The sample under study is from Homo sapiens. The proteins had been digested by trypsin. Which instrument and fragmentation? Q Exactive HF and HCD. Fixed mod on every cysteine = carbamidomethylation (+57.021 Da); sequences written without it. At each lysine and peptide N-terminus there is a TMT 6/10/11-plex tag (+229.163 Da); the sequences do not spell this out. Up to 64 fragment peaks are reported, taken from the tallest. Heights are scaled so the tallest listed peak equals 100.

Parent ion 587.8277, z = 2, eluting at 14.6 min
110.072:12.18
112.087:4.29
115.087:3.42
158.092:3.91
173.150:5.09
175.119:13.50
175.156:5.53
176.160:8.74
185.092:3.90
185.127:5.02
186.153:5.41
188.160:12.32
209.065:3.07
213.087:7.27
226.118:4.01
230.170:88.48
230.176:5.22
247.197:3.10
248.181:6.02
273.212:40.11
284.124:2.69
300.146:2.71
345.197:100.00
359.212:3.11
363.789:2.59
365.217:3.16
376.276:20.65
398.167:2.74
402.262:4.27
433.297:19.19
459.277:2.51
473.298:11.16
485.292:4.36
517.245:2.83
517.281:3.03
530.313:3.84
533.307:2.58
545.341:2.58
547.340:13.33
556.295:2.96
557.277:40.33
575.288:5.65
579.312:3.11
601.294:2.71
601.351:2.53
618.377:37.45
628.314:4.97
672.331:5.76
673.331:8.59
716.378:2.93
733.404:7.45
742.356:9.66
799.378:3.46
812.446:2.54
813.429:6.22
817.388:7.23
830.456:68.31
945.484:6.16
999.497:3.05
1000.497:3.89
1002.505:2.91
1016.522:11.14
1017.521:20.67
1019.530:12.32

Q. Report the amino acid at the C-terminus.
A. K, lysine.

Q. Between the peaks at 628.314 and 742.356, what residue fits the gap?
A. Gap of 114.042 observed, consistent with residue mass 114.043 for asparagine (N).

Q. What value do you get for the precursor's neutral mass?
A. Evaluating 2 × (m/z − 1.00728) gives 1173.641 Da.

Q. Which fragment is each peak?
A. 376.28 y1 +K, 433.30 y2 +G, 547.34 y3 +N, 618.38 y4 +A, 733.40 y5 +D, 830.46 y6 +P, 345.20 b1 +D, 557.28 b3 +PD, 628.31 b4 +A, 742.36 b5 +N, 799.38 b6 +G, 530.31 y3-NH3, 601.35 y4-NH3, 716.38 y5-NH3, 812.45 y6-H2O, 813.43 y6-NH3, 579.31 precursor-NH3^2, 185.09 PD-CO internal, 213.09 PD internal, 284.12 PDA internal, 398.17 PDAN internal, 230.17 cleaved tag

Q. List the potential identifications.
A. DPDANGK
Chance of being right: 99%

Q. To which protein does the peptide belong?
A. NADH dehydrogenase [ubiquinone] 1 alpha subcomplex subunit 9, mitochondrial (NDUFA9, Q16795), residues 255 to 261.

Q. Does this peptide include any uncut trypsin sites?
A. No missed sites.